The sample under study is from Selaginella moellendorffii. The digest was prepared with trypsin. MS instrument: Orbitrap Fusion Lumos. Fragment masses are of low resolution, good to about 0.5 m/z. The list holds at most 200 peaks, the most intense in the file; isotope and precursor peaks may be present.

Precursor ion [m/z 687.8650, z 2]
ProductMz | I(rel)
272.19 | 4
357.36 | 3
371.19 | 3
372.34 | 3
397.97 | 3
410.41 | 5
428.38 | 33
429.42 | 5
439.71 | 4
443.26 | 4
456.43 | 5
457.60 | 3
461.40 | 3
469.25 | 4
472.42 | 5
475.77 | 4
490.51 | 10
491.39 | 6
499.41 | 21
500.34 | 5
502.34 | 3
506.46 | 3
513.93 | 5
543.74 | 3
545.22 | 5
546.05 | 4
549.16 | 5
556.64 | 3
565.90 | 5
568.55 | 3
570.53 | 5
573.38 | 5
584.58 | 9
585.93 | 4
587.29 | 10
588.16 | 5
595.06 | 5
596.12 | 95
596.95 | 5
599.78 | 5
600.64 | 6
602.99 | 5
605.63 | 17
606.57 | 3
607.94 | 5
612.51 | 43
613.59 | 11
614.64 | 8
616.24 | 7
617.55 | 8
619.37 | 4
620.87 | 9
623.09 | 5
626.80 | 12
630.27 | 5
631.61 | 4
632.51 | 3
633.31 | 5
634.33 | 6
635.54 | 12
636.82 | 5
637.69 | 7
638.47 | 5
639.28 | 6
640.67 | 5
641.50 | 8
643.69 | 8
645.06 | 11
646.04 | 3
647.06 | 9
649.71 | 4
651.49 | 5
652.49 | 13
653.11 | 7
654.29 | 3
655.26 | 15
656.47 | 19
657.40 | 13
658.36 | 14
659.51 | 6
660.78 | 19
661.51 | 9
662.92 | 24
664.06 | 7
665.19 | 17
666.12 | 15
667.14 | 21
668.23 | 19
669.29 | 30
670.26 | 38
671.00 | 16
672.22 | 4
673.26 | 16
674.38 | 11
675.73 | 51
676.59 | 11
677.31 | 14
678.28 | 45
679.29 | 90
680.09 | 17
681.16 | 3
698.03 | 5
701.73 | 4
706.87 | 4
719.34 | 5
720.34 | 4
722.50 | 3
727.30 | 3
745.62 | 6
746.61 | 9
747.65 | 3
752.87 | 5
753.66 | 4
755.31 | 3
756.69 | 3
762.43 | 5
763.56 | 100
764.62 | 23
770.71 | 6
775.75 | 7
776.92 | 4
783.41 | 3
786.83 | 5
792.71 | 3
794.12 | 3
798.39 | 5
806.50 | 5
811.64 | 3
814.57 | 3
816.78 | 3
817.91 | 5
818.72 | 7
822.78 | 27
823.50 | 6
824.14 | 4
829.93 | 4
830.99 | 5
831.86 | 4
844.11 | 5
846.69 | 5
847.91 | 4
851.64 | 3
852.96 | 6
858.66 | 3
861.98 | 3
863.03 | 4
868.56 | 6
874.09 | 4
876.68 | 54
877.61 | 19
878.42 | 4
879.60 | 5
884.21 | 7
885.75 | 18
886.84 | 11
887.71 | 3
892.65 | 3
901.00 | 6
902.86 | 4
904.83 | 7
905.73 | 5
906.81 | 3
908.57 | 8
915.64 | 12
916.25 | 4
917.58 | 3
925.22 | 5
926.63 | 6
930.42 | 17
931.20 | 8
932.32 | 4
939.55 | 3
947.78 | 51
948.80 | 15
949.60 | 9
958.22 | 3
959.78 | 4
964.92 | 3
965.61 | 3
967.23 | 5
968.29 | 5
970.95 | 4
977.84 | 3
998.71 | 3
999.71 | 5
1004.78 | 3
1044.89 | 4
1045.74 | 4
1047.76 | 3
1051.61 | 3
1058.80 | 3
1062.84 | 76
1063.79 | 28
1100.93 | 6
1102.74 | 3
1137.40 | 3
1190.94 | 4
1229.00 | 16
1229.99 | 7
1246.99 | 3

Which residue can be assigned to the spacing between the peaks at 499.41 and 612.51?
That is a gap of 113.10, so it matches leucine or isoleucine (L/I) (residue mass 113.08).

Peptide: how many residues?
The peptide has 13 residues.

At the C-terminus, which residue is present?
Lysine (K).

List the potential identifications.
{"ALKDAIASDNTQK": "almost certain, 99%"}

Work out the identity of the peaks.
b4-H2O at 410.41, b4 at 428.38, b4 iso1 at 429.42, y4 at 490.51, b5 at 499.41, b5 iso1 at 500.34, y11^2+ at 596.12, y5 at 605.63, y5 iso1 at 606.57, b6 at 612.51, b6 iso1 at 613.59, p-H2O^2+ at 679.29, y7-NH3 at 746.61, y7-NH3 iso1 at 747.65, y7 at 763.56, y7 iso1 at 764.62, b8 at 770.71, y8 at 876.68, y8 iso1 at 877.61, b9 at 885.75, b9 iso1 at 886.84, y9 at 947.78, y9 iso1 at 948.80, b10 at 999.71, y10 at 1062.84, y10 iso1 at 1063.79, b12 at 1229.00, b12 iso1 at 1229.99

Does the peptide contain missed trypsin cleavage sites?
Yes: after K3 (1 in all).

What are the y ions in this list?
y4, y5, y7, y8, y9, y10 and y11.